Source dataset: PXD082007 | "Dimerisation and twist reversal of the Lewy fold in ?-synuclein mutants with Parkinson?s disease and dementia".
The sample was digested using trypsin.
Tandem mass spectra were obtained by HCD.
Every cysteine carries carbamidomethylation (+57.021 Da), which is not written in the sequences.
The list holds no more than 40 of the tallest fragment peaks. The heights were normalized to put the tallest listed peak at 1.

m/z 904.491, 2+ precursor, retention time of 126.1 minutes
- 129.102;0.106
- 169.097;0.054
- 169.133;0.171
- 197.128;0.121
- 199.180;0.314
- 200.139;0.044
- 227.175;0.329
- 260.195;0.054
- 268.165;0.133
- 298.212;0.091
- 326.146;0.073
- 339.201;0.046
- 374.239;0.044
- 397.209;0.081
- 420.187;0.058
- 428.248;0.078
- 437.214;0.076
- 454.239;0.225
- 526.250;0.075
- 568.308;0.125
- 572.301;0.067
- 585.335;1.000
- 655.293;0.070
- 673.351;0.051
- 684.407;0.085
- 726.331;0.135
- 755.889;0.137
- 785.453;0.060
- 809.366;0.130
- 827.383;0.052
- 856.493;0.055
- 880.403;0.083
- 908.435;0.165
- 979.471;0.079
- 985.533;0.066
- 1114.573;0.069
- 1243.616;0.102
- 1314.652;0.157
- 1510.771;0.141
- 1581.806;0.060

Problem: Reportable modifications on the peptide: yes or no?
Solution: Modifications to report: none.

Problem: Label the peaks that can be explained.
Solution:
int AP: 169.097
int PV-CO: 169.133
int PV: 197.128
a2+: 199.180
b2+: 227.175
y2+: 260.195
int APV: 268.165
b3+: 298.212
int PNN: 326.146
int APVA: 339.201
y3+: 374.239
int PVAE: 397.209
int PNNK: 454.239
int PVAEE: 526.250
y5-NH3+: 568.308
y5+: 585.335
int PVAEEE: 655.293
y6+: 684.407
y14++: 755.889
y7+: 785.453
y8+: 856.493
y9+: 985.533
y10+: 1114.573
y11+: 1243.616
y12+: 1314.652
y14+: 1510.771
y15+: 1581.806

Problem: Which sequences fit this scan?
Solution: LIAPVAEEEATVPNNKI, probability 99%

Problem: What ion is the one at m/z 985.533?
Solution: The ion y9+ accounts for m/z 985.533: the last 9 residues (EATVPNNKI), charge 1+.

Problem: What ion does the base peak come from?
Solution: The ion at m/z 585.335 is y5+, corresponding to the last 5 residues (PNNKI), charge 1+.

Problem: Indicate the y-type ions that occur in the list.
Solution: y2, y3, y5, y6, y7, y8, y9, y10, y11, y12, y14 and y15.